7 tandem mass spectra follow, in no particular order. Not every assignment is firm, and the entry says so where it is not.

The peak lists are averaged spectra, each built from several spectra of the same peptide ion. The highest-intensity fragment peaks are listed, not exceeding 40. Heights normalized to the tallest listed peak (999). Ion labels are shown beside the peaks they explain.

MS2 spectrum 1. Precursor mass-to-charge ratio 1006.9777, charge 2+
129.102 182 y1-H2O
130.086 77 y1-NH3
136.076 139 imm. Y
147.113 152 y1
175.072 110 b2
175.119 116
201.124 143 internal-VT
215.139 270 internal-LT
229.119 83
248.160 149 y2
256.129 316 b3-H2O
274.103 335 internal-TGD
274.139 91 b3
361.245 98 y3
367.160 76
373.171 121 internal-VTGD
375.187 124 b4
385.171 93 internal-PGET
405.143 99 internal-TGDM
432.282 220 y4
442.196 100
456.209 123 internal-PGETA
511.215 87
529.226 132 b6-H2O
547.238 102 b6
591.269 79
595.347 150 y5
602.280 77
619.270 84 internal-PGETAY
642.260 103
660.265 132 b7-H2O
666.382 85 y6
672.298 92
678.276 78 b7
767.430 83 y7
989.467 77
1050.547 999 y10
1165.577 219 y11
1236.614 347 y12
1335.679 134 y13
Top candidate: SSVTGDMVADPGETAYALTK (confidence 99%)
Share of listed intensity explained: 86%
Protein: Oxidoreductase UcpA (ucpA, P37440)

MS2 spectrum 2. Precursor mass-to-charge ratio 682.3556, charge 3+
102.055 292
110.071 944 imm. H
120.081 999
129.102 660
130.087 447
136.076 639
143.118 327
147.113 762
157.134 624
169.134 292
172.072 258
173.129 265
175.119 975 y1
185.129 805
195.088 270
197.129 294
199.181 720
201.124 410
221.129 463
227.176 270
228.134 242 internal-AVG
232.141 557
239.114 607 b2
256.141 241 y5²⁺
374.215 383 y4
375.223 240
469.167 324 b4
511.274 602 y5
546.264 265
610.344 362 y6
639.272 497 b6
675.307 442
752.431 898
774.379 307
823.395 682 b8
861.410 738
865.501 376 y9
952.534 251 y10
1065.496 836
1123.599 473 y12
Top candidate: THDDLGLAVGNSLAAVHAGAR (confidence 99%)
Share of listed intensity explained: 35%
Protein: 2-isopropylmalate synthase (leuA, P09151)

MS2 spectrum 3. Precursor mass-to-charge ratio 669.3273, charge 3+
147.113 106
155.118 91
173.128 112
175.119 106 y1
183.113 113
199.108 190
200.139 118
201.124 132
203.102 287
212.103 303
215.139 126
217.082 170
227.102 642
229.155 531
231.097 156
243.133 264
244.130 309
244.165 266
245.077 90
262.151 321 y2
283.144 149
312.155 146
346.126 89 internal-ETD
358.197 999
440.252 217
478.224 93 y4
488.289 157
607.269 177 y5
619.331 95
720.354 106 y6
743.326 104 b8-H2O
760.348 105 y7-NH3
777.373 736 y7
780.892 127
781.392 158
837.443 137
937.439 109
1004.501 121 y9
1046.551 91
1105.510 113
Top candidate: TGN(deam)TDSLALQNIGLETDSR (confidence 85%)
Share of listed intensity explained: 23%
Protein: Soluble pyridine nucleotide transhydrogenase (sthA, P27306)

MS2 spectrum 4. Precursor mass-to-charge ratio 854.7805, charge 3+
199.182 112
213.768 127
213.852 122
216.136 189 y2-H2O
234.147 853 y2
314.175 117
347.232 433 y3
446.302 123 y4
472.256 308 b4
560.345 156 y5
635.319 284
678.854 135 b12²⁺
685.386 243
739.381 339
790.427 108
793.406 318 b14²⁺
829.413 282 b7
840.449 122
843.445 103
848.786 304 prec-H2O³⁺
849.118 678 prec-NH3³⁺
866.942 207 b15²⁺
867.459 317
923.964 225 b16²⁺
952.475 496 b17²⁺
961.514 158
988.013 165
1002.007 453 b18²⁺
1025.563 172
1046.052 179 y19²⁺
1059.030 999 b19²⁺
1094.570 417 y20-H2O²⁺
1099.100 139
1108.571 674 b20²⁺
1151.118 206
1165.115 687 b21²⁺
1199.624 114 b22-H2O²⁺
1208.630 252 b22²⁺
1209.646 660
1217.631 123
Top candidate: SRLDEIDRVSGQTQFNGVNVLSK (confidence 99%)
Share of listed intensity explained: 70%

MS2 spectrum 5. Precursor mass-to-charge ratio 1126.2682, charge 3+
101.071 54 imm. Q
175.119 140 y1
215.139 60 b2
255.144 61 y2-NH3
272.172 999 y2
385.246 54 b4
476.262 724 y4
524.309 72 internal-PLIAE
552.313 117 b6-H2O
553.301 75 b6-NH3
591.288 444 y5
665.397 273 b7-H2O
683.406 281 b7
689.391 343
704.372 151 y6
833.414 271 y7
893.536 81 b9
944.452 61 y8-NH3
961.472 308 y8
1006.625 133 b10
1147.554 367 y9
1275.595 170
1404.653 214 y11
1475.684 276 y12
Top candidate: TLGLQGLPLIAENGAVIQLAEQWQEIDGFPR (confidence 99%)
Share of listed intensity explained: 91%
Protein: Mannosyl-3-phosphoglycerate phosphatase (yedP, P76329)

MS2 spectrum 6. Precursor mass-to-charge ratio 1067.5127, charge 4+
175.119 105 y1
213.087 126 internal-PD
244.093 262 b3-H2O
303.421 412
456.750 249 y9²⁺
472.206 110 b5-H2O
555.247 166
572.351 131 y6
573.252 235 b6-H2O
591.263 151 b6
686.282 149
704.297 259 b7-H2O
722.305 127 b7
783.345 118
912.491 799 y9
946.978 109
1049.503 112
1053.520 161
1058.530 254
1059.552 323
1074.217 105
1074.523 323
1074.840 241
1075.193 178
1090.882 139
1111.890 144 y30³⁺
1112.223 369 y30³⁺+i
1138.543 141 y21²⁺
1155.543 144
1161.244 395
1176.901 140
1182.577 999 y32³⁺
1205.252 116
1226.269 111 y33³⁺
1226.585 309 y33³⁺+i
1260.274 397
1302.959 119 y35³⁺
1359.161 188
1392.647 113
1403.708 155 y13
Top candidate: SSSVETMPDLPLKVM(ox)M(ox)NVGNPDRAFDFAC(cam)LPNEGVGLAR (confidence 85%)
Share of listed intensity explained: 53%
Protein: Phosphoenolpyruvate synthase (ppsA, P23538)

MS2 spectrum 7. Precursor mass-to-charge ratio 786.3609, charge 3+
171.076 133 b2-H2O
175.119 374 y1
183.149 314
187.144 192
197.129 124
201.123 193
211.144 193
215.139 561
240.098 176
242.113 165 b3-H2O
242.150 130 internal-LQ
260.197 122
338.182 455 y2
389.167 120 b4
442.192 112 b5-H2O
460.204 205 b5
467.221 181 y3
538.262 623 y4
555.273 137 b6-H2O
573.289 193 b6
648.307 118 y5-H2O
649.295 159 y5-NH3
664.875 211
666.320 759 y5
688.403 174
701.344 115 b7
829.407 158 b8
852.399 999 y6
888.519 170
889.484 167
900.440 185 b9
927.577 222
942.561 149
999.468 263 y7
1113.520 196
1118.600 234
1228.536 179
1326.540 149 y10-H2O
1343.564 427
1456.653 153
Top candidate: TSAEALQQAIDDN(deam)FWQAEYR (confidence 75%); alternatively TSAEALQQ(deam)AIDDNFWQAEYR (confidence 25%)
Positional isomers that this scan does not fully resolve.
Protein: NAD-dependent malic enzyme (maeA, P26616)

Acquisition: The sample is from Escherichia coli. Which fragmentation method? HCD.